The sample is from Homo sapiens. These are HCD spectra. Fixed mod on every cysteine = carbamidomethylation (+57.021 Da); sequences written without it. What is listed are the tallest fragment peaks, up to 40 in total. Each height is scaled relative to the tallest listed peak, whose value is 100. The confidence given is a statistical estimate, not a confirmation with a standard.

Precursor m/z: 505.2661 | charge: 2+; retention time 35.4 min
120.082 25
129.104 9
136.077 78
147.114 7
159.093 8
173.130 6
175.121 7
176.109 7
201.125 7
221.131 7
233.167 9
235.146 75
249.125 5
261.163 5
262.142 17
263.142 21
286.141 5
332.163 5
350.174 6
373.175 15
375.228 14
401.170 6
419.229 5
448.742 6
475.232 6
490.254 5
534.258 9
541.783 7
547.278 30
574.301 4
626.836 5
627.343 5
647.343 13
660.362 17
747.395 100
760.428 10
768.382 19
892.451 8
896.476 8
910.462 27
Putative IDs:
1. VYSLGDIDK	99%
PTMs: none | Monoisotopic mass: 1008.5128 Da | Bonds covered: 8 of 8 | Protein match: Semaphorin-7A (SEMA7A, O75326) | Protein's organism: Homo sapiens | Precursor neutral mass: 1008.518 Da
What each peak is:
120.082 25 ?
129.104 9 y1-H2O+
136.077 78 imm(Y)
147.114 7 y1+
159.093 8 ?
173.130 6 int. SL-CO
175.121 7 ?
176.109 7 ?
201.125 7 int. SL
221.131 7 ?
233.167 9 ?
235.146 75 a2+
249.125 5 ?
261.163 5 ?
262.142 17 y2+
263.142 21 b2+
286.141 5 int. LGD
332.163 5 b3-H2O+
350.174 6 b3+
373.175 15 int. SLGD
375.228 14 y3+
401.170 6 int. GDID
419.229 5 ?
448.742 6 ?
475.232 6 ?
490.254 5 y4+
534.258 9 ?
541.783 7 ?
547.278 30 y5+
574.301 4 ?
626.836 5 ?
627.343 5 ?
647.343 13 ?
660.362 17 y6+
747.395 100 y7+
760.428 10 ?
768.382 19 ?
892.451 8 y8-H2O+
896.476 8 ?
910.462 27 y8+